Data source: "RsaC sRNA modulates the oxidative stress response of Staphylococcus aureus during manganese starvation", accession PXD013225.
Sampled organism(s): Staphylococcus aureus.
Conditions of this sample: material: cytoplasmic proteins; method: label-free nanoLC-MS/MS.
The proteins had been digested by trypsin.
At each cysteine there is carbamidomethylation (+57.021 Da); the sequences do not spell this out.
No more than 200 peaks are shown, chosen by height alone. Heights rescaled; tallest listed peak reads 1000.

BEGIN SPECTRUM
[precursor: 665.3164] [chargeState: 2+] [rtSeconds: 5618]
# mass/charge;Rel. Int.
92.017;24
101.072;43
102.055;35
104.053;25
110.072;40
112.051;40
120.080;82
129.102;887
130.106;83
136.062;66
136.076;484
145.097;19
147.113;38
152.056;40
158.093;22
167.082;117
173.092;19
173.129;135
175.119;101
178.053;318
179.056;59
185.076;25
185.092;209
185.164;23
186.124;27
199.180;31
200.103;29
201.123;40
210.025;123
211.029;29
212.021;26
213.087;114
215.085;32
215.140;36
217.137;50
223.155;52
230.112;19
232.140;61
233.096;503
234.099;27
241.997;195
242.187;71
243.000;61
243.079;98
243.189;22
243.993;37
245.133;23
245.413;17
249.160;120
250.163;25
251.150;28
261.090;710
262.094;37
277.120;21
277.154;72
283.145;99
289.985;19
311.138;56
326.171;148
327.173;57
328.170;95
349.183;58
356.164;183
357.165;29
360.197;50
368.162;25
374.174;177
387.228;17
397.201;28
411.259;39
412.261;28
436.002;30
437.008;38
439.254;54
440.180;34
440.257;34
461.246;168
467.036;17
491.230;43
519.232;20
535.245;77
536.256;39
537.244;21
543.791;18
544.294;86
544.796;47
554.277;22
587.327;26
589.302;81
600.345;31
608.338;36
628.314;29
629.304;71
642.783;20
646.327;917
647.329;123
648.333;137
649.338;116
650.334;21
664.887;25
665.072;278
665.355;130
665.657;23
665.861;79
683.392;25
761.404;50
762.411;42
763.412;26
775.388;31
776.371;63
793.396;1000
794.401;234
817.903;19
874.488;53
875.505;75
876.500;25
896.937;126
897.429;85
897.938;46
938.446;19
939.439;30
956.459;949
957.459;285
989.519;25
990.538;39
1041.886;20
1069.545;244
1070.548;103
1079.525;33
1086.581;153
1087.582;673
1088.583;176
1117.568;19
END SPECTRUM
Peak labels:
101.07 → Imm-Q
102.06 → a1+
104.05 → Imm-M
120.08 → Imm-F
136.08 → Imm-Y
158.09 → y1-NH3+
175.12 → y1+
217.14 → internal-MI-CO
230.11 → internal-QT
232.14 → y2+
233.10 → a2+
234.10 → a2+ M+1
243.08 → b2-H2O+
245.13 → internal-MI
249.16 → internal-IY-CO
250.16 → internal-IY-CO M+1
261.09 → b2+
262.09 → b2+ M+1
277.15 → internal-IY
283.15 → internal-YF-CO
311.14 → internal-YF
356.16 → b3-H2O+
357.17 → b3-H2O+ M+1
360.20 → y3+
368.16 → internal-YFG
374.17 → b3+
397.20 → y7++
461.25 → y4+
519.23 → b4-H2O+
589.30 → y5+
628.31 → y6-H2O+
629.30 → y6-NH3+
646.33 → y6+
647.33 → y6+ M+1
775.39 → y7-H2O+
776.37 → y7-NH3+
793.40 → y7+
794.40 → y7+ M+1
938.45 → y8-H2O+
939.44 → y8-NH3+
956.46 → y8+
957.46 → y8+ M+1
1069.55 → y9+
1070.55 → y9+ M+1
Possible identities:
1) EMIYFGQTQGR (99%)
Modifications: none | Calculated mass: 1328.6183 Da | Precursor error: -0.1 ppm | Matched intensity: 53% | From protein: Staphopain A (sspP, P65825) | Species: Staphylococcus aureus